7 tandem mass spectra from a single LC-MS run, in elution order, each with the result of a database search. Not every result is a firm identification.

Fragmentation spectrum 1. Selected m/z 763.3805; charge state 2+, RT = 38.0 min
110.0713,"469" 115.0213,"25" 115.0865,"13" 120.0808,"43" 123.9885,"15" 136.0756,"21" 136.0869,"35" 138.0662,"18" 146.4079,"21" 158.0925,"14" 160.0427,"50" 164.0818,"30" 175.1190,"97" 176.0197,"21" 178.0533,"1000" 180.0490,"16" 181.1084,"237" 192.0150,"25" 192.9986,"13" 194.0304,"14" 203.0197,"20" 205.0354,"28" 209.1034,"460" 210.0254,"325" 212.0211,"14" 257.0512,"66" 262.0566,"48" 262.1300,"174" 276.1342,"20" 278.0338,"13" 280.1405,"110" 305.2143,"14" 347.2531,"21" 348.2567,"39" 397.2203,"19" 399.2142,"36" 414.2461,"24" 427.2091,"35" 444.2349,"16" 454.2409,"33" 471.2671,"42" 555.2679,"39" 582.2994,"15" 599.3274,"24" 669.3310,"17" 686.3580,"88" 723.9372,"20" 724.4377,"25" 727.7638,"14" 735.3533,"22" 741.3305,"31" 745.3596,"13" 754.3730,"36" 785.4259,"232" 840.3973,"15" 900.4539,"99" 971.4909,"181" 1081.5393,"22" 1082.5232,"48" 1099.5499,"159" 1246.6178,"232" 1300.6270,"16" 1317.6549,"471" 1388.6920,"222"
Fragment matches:
* 175.1190 = y1 +R
* 414.2461 = y4 +PAA
* 471.2671 = y5 +G
* 599.3274 = y6 +Q
* 686.3580 = y7 +S
* 785.4259 = y8 +V
* 900.4539 = y9 +D
* 971.4909 = y10 +A
* 1099.5499 = y11 +Q
* 1246.6178 = y12 +F
* 1317.6549 = y13 +A
* 1388.6920 = y14 +A
* 209.1034 = b2 +HA
* 280.1405 = b3 +A
* 427.2091 = b4 +F
* 555.2679 = b5 +Q
* 741.3305 = b7 +AD
* 840.3973 = b8 +V
* 158.0925 = y1-17
* 397.2203 = y4-17
* 454.2409 = y5-17
* 582.2994 = y6-17
* 669.3310 = y7-17
* 1081.5393 = y11-18
* 1082.5232 = y11-17
* 1300.6270 = y13-17
* 262.1300 = b3-18
* 181.1084 = a2
* 399.2142 = a4
* 754.3730 = prec-18^2+
* 276.1342 = int. FQ
* 110.0713 = imm H
* 120.0808 = imm F
Hits:
- HAAFQADVSQGPAAR [0.99]
Error: +2.0 ppm
Intensity explained: 65%
Taxon: Mus musculus
Observed mass: 1524.746 Da

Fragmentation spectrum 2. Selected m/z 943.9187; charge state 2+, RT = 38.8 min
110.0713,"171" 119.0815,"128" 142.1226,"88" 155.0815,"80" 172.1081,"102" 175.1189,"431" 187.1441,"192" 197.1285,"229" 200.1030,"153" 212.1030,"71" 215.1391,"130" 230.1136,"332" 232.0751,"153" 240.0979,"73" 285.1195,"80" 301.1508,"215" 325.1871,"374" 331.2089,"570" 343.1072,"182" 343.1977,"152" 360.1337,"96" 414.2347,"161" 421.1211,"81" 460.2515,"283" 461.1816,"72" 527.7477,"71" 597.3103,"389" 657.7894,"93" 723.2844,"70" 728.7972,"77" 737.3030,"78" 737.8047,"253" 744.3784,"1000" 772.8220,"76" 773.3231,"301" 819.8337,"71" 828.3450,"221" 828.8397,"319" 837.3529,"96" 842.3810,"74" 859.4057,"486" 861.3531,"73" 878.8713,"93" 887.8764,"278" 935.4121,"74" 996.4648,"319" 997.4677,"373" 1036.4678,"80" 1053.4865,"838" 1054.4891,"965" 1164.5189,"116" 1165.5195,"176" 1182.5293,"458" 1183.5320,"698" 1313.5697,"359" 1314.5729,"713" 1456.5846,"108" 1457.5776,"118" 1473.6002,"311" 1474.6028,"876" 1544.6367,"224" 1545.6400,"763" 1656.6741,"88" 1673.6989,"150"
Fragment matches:
* 175.1189 = y1 +R
* 331.2089 = y3 +GV
* 460.2515 = y4 +E
* 597.3103 = y5 +H
* 744.3784 = y6 +F
* 859.4057 = y7 +D
* 996.4648 = y8 +H
* 1053.4865 = y9 +G
* 1182.5293 = y10 +E
* 1313.5697 = y11 +M
* 1473.6002 = y12 +C(cam)
* 737.3030 = y12^2+
* 1544.6367 = y13 +A
* 772.8220 = y13^2+
* 215.1391 = b2 +IT
* 343.1977 = b3 +Q
* 414.2347 = b4 +A
* 842.3810 = y7-17
* 1036.4678 = y9-17
* 1164.5189 = y10-18
* 1456.5846 = y12-17
* 728.7972 = y12-17^2+
* 828.3450 = y14-17^2+
* 197.1285 = b2-18
* 325.1871 = b3-18
* 187.1441 = a2
* 935.4121 = prec-17^2+
* 172.1081 = int. QA-28
* 200.1030 = int. QA
* 212.1030 = int. TQ-18
* 230.1136 = int. TQ
* 232.0751 = int. AC(cam)
* 301.1508 = int. TQA
* 360.1337 = int. QAC(cam)
* 421.1211 = int. C(cam)ME
* 461.1816 = int. TQAC(cam)
* 110.0713 = imm H
* 828.8397 = y14-17^2+ M+1
* 997.4677 = y8 M+1
* 1054.4891 = y9 M+1
* 1457.5776 = y12-17 M+1
Hits:
- ITQAC(cam)MEGHDFHEGVR [0.99]
Error: +1.5 ppm
Intensity explained: 67%
Taxon: Mus musculus
Observed mass: 1885.823 Da

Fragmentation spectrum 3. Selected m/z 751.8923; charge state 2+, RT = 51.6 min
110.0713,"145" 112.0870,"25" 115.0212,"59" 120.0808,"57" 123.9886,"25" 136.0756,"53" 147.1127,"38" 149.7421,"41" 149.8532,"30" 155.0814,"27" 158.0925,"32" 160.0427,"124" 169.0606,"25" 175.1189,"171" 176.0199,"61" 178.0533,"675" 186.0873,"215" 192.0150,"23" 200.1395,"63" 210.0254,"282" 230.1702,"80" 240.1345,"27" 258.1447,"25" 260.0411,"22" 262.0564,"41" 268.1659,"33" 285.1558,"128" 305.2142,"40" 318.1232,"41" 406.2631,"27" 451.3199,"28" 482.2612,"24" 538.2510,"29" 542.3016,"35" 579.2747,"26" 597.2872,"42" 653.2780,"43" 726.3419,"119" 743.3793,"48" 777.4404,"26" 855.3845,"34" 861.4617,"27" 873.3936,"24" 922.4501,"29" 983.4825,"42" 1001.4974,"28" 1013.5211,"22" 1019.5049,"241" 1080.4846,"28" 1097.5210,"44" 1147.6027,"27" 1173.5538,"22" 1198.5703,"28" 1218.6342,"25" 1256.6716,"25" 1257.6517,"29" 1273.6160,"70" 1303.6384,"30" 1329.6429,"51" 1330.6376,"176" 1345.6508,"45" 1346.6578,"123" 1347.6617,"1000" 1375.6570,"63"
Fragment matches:
* 175.1189 = y1 +R
* 579.2747 = y4 +MLC(cam)
* 726.3419 = y5 +F
* 855.3845 = y6 +E
* 777.4404 = b4
* 158.0925 = y1-17
* 318.1232 = y2-17
* 743.3793 = prec-17^2+
* 112.0870 = imm R-17
* 120.0808 = imm F
* 305.2142 = cleaved tag
Hits:
- TNK(tmtpro)EFMLC(cam)R [0.80]
Observed mass: 1501.770 Da

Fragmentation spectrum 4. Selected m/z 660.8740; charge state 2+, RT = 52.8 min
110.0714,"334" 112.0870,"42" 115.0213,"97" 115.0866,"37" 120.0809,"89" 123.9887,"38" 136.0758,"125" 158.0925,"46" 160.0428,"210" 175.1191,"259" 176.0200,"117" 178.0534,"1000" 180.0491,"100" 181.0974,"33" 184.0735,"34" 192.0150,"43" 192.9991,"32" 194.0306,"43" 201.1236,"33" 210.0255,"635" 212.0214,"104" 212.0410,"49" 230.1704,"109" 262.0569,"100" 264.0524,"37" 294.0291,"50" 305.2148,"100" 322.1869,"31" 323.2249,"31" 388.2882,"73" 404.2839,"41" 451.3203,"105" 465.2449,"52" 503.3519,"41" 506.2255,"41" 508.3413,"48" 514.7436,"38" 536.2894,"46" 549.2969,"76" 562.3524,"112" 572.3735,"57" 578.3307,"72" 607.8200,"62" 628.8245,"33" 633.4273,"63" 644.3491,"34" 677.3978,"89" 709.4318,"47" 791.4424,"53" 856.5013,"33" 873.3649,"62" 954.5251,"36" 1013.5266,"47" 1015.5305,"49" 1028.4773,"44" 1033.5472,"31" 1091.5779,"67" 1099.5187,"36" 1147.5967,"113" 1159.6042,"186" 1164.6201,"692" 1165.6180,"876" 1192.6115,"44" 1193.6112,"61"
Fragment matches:
* 175.1191 = y1 +R
* 644.3491 = y5
* 856.5013 = y7 +LV
* 465.2449 = b1 +(tmtpro)-C(cam)
* 578.3307 = b2 +L
* 677.3978 = b3 +V
* 791.4424 = b4 +N
* 1033.5472 = b6 +QN
* 158.0925 = y1-17
* 1015.5305 = b6-18
* 112.0870 = imm R-17
* 305.2148 = cleaved tag
Hits:
- (tmtpro)-C(cam)LVNQNLR [0.75]
Observed mass: 1319.733 Da

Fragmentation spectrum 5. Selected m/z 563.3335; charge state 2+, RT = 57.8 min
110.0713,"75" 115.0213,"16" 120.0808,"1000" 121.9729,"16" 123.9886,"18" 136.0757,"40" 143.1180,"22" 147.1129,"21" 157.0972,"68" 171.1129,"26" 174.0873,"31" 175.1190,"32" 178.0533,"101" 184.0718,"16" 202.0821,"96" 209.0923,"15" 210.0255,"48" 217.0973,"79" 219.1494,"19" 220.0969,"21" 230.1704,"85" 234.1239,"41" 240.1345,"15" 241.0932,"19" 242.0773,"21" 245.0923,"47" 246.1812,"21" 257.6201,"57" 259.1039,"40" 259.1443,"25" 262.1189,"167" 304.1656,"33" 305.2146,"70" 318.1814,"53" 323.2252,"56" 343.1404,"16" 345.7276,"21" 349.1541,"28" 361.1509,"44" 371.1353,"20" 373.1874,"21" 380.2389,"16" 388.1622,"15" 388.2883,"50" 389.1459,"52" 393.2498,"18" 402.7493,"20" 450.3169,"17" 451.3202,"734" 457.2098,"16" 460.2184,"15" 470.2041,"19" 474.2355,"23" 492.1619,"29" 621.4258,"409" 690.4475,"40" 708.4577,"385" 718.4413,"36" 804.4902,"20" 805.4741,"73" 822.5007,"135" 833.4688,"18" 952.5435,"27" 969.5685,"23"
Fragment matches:
* 451.3202 = y1 +K(tmtpro)
* 621.4258 = y3 +GL
* 708.4577 = y4 +S
* 822.5007 = y5 +N
* 969.5685 = y6 +F
* 157.0972 = b2 +GV
* 304.1656 = b3 +F
* 690.4475 = y4-18
* 345.7276 = y4-18^2+
* 804.4902 = y5-18
* 805.4741 = y5-17
* 402.7493 = y5-18^2+
* 952.5435 = y6-17
* 143.1180 = int. GL-28
* 171.1129 = int. GL
* 174.0873 = int. NS-28
* 184.0718 = int. NS-18
* 202.0821 = int. NS
* 234.1239 = int. FN-28
* 241.0932 = int. NSG-18
* 259.1039 = int. NSG
* 262.1189 = int. FN
* 120.0808 = imm F
* 305.2146 = cleaved tag
Hits:
- GVFNSGLK(tmtpro) [0.98]
Error: +0.9 ppm
Intensity explained: 73%
Taxon: Mus musculus
Observed mass: 1124.652 Da

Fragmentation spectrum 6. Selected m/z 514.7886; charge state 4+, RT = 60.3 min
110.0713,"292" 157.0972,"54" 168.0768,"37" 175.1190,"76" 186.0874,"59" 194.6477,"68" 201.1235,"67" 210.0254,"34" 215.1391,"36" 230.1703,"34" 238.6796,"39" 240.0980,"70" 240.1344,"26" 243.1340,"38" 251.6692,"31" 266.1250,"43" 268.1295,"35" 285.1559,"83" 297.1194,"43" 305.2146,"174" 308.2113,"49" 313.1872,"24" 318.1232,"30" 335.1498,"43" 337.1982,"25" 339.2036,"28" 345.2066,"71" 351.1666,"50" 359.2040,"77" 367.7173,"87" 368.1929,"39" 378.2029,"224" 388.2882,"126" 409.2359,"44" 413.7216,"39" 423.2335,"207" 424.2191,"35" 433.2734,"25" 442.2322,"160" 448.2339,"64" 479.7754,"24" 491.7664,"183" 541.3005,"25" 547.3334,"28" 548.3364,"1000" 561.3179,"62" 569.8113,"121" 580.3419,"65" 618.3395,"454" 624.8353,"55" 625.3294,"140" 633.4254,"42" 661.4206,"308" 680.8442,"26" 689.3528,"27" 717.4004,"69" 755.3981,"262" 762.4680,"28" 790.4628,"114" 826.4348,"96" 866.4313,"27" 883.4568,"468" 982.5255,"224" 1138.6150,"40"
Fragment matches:
* 175.1190 = y1 +R
* 335.1498 = y2 +C(cam)
* 168.0768 = y2^2+
* 448.2339 = y3 +L
* 561.3179 = y4 +L
* 618.3395 = y5 +G
* 755.3981 = y6 +H
* 378.2029 = y6^2+
* 826.4348 = y7 +A
* 413.7216 = y7^2+
* 883.4568 = y8 +G
* 442.2322 = y8^2+
* 982.5255 = y9 +V
* 491.7664 = y9^2+
* 541.3005 = y10^2+ +V
* 1138.6150 = y11 +G
* 569.8113 = y11^2+
* 548.3364 = b2 +K(tmtpro)D
* 661.4206 = b3 +L
* 790.4628 = b4 +E
* 318.1232 = y2-17
* 866.4313 = y8-17
* 625.3294 = y12-17^2+
* 689.3528 = y13-18^2+
* 633.4254 = a3
* 762.4680 = a4
* 157.0972 = int. GV
* 186.0874 = int. QG
* 215.1391 = int. LE-28
* 243.1340 = int. LE
* 266.1250 = int. GAH
* 285.1559 = int. QGV
* 313.1872 = int. GVVG
* 110.0713 = imm H
* 305.2146 = cleaved tag
Hits:
- K(tmtpro)DLEQGVVGAHGLLC(cam)R [0.98]
Error: +1.6 ppm
Intensity explained: 76%
Taxon: Mus musculus
Observed mass: 2055.125 Da

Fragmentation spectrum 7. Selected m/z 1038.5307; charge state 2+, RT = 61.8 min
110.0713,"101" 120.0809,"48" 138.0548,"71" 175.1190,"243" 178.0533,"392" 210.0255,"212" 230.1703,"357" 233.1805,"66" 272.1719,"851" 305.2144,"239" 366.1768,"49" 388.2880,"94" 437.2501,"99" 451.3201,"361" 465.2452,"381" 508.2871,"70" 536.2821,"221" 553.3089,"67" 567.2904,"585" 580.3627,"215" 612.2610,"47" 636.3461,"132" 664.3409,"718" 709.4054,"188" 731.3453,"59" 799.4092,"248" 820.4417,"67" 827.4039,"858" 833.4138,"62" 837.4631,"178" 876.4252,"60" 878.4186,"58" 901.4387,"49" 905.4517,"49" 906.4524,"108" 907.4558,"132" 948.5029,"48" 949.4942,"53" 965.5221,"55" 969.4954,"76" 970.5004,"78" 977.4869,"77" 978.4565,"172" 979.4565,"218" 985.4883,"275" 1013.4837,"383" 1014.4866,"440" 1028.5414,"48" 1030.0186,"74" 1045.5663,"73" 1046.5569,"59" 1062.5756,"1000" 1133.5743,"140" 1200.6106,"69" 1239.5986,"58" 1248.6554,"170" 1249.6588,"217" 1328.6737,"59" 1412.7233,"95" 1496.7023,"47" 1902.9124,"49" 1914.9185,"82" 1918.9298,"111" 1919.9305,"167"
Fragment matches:
* 451.3201 = y1 +K(tmtpro)
* 580.3627 = y2 +E
* 709.4054 = y3 +E
* 837.4631 = y4 +Q
* 965.5221 = y5 +Q
* 1062.5756 = y6 +P
* 1248.6554 = y7 +W
* 465.2452 = b1 +(tmtpro)-C(cam)
* 536.2821 = b2 +A
* 664.3409 = b3 +Q
* 827.4039 = b4 +Y
* 1013.4837 = b5 +W
* 820.4417 = y4-17
* 948.5029 = y5-17
* 437.2501 = a1
* 508.2871 = a2
* 636.3461 = a3
* 799.4092 = a4
* 985.4883 = a5
* 612.2610 = int. PQQEE
* 305.2144 = cleaved tag
* 1014.4866 = b5 M+1
* 1249.6588 = y7 M+1
Hits:
- (tmtpro)-C(cam)AQYWPQQEEK(tmtpro) picked at isotope +1 [0.99]
Intensity explained: 55%
Taxon: Mus musculus
Observed mass: 2075.047 Da (M+1 peak)

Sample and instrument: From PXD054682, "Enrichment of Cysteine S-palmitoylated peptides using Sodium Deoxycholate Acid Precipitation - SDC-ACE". The study's record names Acyrthosiphon pisum and Mus musculus. Conditions of this sample: material: tissue membrane protein fraction (pooled TMT mix of six tissues); tmt channels: kidney, heart, brain, liver, brown adipose tissue, white adipose tissue (2 replicates each), tissue mixture; extract: SDC-ACE enriched de-palmitoylated peptides; method: TMTpro labelling, high pH RP fractionation, Orbitrap Exploris 480, HCD; fraction: high pH fraction 04. Digested with trypsin. Fragmentation method: HCD.